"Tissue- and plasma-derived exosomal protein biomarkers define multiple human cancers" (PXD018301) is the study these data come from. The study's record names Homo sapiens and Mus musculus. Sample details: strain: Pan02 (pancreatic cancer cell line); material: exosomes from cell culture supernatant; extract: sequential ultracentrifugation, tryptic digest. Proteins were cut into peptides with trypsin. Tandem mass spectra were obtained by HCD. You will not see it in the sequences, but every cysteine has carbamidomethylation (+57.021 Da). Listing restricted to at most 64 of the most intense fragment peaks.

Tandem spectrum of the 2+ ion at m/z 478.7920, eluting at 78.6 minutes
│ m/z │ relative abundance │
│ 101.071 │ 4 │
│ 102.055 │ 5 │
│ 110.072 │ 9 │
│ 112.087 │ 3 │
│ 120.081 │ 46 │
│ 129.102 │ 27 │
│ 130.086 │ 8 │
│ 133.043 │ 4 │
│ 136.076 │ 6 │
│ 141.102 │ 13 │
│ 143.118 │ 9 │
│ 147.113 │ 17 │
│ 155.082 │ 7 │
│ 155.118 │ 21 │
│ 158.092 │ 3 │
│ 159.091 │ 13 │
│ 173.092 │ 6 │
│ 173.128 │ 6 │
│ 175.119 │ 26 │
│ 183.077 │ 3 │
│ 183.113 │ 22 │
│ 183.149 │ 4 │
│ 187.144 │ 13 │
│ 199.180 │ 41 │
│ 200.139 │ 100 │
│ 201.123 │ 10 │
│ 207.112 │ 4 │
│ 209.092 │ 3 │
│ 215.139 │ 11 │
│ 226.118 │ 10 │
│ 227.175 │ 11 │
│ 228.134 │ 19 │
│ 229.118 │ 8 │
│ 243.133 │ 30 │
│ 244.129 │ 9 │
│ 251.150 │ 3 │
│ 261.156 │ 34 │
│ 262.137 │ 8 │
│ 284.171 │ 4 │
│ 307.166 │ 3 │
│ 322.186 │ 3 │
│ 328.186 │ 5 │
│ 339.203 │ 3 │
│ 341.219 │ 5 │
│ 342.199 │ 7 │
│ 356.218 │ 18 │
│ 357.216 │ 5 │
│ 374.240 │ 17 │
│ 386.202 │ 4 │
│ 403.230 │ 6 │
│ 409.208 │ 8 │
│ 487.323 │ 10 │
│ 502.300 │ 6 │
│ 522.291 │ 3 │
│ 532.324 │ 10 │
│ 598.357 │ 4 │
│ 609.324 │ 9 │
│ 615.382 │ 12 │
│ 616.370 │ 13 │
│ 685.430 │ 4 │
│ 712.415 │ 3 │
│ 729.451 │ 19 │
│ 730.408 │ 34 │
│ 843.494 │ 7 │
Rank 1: LVEQLNLK (favoured)
Neutral mass: 955.569 Da
Fragment assignments: y1 (147.113); y3 (374.240); y4 (487.323); y5 (615.382); y7 (843.494); b3 (342.199); y1-H2O (129.102); y1-NH3 (130.086); y3-NH3 (357.216); y5-NH3 (598.357); Q immonium (101.071); E immonium (102.055)